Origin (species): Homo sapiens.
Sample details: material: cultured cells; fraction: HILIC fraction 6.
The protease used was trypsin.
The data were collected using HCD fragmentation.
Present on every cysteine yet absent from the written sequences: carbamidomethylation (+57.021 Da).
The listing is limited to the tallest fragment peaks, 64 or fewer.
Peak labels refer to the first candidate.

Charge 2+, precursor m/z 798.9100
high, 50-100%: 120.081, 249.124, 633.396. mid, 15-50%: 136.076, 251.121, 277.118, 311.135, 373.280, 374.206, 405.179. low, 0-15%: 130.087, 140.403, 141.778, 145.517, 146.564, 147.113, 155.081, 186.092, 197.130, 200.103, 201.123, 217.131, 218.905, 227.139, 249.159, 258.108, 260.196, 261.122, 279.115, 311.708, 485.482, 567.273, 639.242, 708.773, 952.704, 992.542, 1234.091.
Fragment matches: 147.113 -> y1 +K; 260.196 -> y2 +I; 373.280 -> y3 +L; 633.396 -> y5 +PY; 992.542 -> y8 +MLD; 277.118 -> b2 +FE; 405.179 -> b3 +Q; 130.087 -> y1-NH3; 249.124 -> a2; 200.103 -> int(QA); 258.108 -> int(EQ); 261.122 -> int(PY); 374.206 -> int(PYL); 120.081 -> imm(F); 136.076 -> imm(Y)
ID: FEQAQMLDPYLIK via the M+1 peak [85%]; none of these [15%]
Modifications: none; Formula: C74H114N16O21S; Matched intensity: 64%; Source protein: Anaphase-promoting complex subunit 7 (ANAPC7, Q9UJX3); Observed mass: 1595.805 Da (M+1 peak)